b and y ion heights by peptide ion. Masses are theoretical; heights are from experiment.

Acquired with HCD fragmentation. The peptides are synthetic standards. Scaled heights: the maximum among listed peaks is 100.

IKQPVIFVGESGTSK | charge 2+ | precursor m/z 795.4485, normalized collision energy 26
242.186 <37> [b(2)+]
370.245 <65> [b(3)+]
479.246 <4> [y(5)+]
566.366 <3> [b(5)+]
610.830 <2> [y(12)++]
665.310 <18> [y(7)+]
674.859 <8> [y(13)++]
679.450 <3> [b(6)+]
738.906 <11> [y(14)++]
764.378 <14> [y(8)+]
911.447 <25> [y(9)+]
925.587 <2> [b(8)+]
1024.531 <8> [y(10)+]
1123.599 <4> [y(11)+]
1220.652 <100> [y(12)+]
1348.711 <13> [y(13)+]

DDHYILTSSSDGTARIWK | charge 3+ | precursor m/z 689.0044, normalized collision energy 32
147.113 <53> [y(1)+]
333.192 <12> [y(2)+]
368.120 <88> [b(3)+]
416.245 <65> [y(7)++]
517.275 <12> [y(9)++]
531.183 <71> [b(4)+]
560.791 <18> [y(10)++]
604.307 <35> [y(11)++]
644.267 <100> [b(5)+]
654.831 <18> [y(12)++]
711.373 <47> [y(13)++]
757.352 <65> [b(6)+]
767.915 <47> [y(14)++]
774.462 <18> [y(6)+]
810.368 <12> [b(15)++]
831.484 <82> [y(7)+]
849.446 <47> [y(15)++]
858.399 <35> [b(7)+]
866.910 <18> [b(16)++]
946.510 <47> [y(8)+]
1033.542 <47> [y(9)+]
1120.575 <53> [y(10)+]
1207.607 <12> [y(11)+]
1308.654 <18> [y(12)+]

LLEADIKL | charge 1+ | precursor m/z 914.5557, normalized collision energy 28
227.175 <17> [b(2)+]
260.197 <26> [y(2)+]
356.218 <15> [b(3)+]
373.281 <21> [y(3)+]
427.255 <9> [b(4)+]
488.308 <11> [y(4)+]
542.282 <100> [b(5)+]
559.345 <16> [y(5)+]
655.366 <35> [b(6)+]
688.388 <12> [y(6)+]
783.461 <11> [b(7)+]
801.472 <9> [y(7)+]

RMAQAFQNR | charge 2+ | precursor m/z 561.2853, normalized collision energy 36
175.119 <72> [y(1)+]
244.126 <15> [b(4)++]
279.644 <5> [b(5)++]
288.149 <6> [b(2)+]
289.162 <7> [y(2)+]
359.186 <13> [b(3)+]
487.245 <26> [b(4)+]
558.282 <73> [b(5)+]
564.289 <18> [y(4)+]
635.326 <27> [y(5)+]
705.350 <77> [b(6)+]
763.385 <24> [y(6)+]
833.409 <41> [b(7)+]
834.422 <100> [y(7)+]
947.452 <40> [b(8)+]
965.462 <92> [y(8)+]

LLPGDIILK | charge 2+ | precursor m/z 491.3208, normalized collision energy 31
147.113 <8> [y(1)+]
227.175 <14> [b(2)+]
260.197 <5> [y(2)+]
373.281 <5> [y(3)+]
378.237 <100> [y(7)++]
434.779 <1> [y(8)++]
486.365 <4> [y(4)+]
496.277 <17> [b(5)+]
601.392 <3> [y(5)+]
609.361 <7> [b(6)+]
658.413 <17> [y(6)+]
755.466 <63> [y(7)+]

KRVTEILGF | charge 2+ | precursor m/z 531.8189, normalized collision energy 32
166.086 <56> [y(1)+]
223.108 <70> [y(2)+]
285.203 <2> [b(2)+]
307.685 <6> [b(5)++]
336.192 <11> [y(3)+]
364.227 <25> [b(6)++]
384.272 <1> [b(3)+]
420.769 <14> [b(7)++]
449.276 <6> [y(4)+]
485.319 <2> [b(4)+]
614.362 <45> [b(5)+]
727.446 <100> [b(6)+]
840.530 <71> [b(7)+]
897.552 <31> [b(8)+]

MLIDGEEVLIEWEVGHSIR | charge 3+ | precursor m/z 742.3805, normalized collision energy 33
175.119 <10> [y(1)+]
245.132 <100> [b(2)+]
288.203 <6> [y(2)+]
358.216 <7> [b(3)+]
375.235 <16> [y(3)+]
473.243 <5> [b(4)+]
492.257 <6> [y(8)++]
512.294 <14> [y(4)+]
556.778 <5> [y(9)++]
569.315 <45> [y(5)+]
613.320 <8> [y(10)++]
659.307 <1> [b(6)+]
668.384 <40> [y(6)+]
669.862 <14> [y(11)++]
719.396 <8> [y(12)++]
783.917 <6> [y(13)++]
788.349 <1> [b(7)+]
797.426 <37> [y(7)+]
876.949 <11> [y(15)++]
887.418 <5> [b(8)+]
925.953 <4> [b(16)++]
934.463 <20> [y(16)++]
983.506 <68> [y(8)+]
991.005 <14> [y(17)++]
1000.502 <5> [b(9)+]
1047.547 <2> [y(18)++]
1112.548 <97> [y(9)+]
1225.632 <58> [y(10)+]
1338.716 <50> [y(11)+]
1437.785 <9> [y(12)+]
1566.828 <4> [y(13)+]

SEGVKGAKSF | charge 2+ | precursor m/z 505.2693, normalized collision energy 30
166.086 <53> [y(1)+]
217.082 <77> [b(2)+]
253.118 <100> [y(2)+]
274.103 <64> [b(3)+]
373.172 <27> [b(4)+]
379.214 <15> [b(8)++]
381.213 <9> [y(3)+]
397.232 <85> [y(8)++]
422.730 <84> [b(9)++]
461.753 <17> [y(9)++]
509.272 <38> [y(5)+]
629.325 <30> [b(7)+]
637.367 <53> [y(6)+]
757.420 <72> [b(8)+]
793.457 <51> [y(8)+]
844.452 <9> [b(9)+]

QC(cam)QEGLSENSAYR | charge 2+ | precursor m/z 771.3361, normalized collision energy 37
175.119 <31> [y(1)+]
289.096 <33> [b(2)+]
338.182 <12> [y(2)+]
409.219 <10> [y(3)+]
417.155 <6> [b(3)+]
496.251 <15> [y(4)+]
546.198 <1> [b(4)+]
610.294 <37> [y(5)+]
739.337 <25> [y(6)+]
826.369 <99> [y(7)+]
939.453 <24> [y(8)+]
996.474 <100> [y(9)+]
1125.517 <52> [y(10)+]
1253.576 <37> [y(11)+]
1413.606 <6> [y(12)+]

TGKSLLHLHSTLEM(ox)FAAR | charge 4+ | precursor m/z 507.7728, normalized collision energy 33
159.076 <6> [b(2)+]
175.119 <27> [y(1)+]
246.156 <29> [y(2)+]
287.171 <4> [b(3)+]
306.152 <6> [y(5)++]
317.193 <65> [y(3)+]
369.219 <6> [b(7)++]
374.203 <3> [b(4)+]
464.262 <100> [y(4)+]
473.265 <6> [b(13)+++]
487.287 <10> [b(5)+]
494.290 <19> [b(9)++]
522.277 <3> [b(14)+++]
537.806 <10> [b(10)++]
552.296 <11> [y(14)+++]
588.330 <25> [b(11)++]
600.372 <9> [b(6)+]
611.297 <25> [y(5)+]
644.872 <23> [b(12)++]
709.394 <34> [b(13)++]
737.430 <7> [b(7)+]
740.340 <8> [y(6)+]
782.911 <9> [b(14)++]
850.515 <7> [b(8)+]
987.573 <3> [b(9)+]

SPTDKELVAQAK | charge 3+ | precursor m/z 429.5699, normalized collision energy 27
147.113 <9> [y(1)+]
185.092 <24> [b(2)+]
209.126 <3> [y(4)++]
218.150 <19> [y(2)+]
258.661 <8> [y(5)++]
286.140 <8> [b(3)+]
315.203 <3> [y(6)++]
329.656 <4> [b(6)++]
346.208 <10> [y(3)+]
386.198 <6> [b(7)++]
401.167 <5> [b(4)+]
417.246 <100> [y(4)+]
443.771 <18> [y(8)++]
501.285 <12> [y(9)++]
516.314 <58> [y(5)+]
529.262 <5> [b(5)+]
551.809 <79> [y(10)++]
600.335 <26> [y(11)++]
629.398 <24> [y(6)+]
658.304 <15> [b(6)+]
758.441 <15> [y(7)+]
771.388 <16> [b(7)+]
886.536 <3> [y(8)+]
1001.563 <1> [y(9)+]

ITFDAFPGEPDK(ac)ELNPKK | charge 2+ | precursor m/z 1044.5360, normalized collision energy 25
215.139 <3> [b(2)+]
372.261 <9> [y(3)+]
477.234 <3> [b(4)+]
486.303 <4> [y(4)+]
548.271 <12> [b(5)+]
599.388 <1> [y(5)+]
695.340 <16> [b(6)+]
697.370 <22> [y(12)++]
770.904 <13> [y(13)++]
806.422 <6> [y(14)++]
863.936 <3> [y(15)++]
898.536 <4> [y(7)+]
937.470 <10> [y(16)++]
978.457 <8> [b(9)+]
987.994 <3> [y(17)++]
1110.615 <23> [y(9)+]
1239.658 <2> [y(10)+]
1296.679 <7> [y(11)+]
1393.732 <100> [y(12)+]
1540.801 <7> [y(13)+]
1611.838 <3> [y(14)+]
1716.812 <1> [b(15)+]

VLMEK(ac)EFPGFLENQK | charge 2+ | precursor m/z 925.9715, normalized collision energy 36
147.113 <5> [y(1)+]
213.160 <48> [b(2)+]
275.171 <6> [y(2)+]
344.200 <7> [b(3)+]
389.214 <27> [y(3)+]
466.745 <2> [y(8)++]
473.243 <5> [b(4)+]
518.257 <22> [y(4)+]
631.341 <21> [y(5)+]
778.409 <10> [y(6)+]
835.431 <14> [y(7)+]
932.484 <100> [y(8)+]
1079.552 <23> [y(9)+]
1208.595 <8> [y(10)+]
1378.700 <6> [y(11)+]
1507.743 <2> [y(12)+]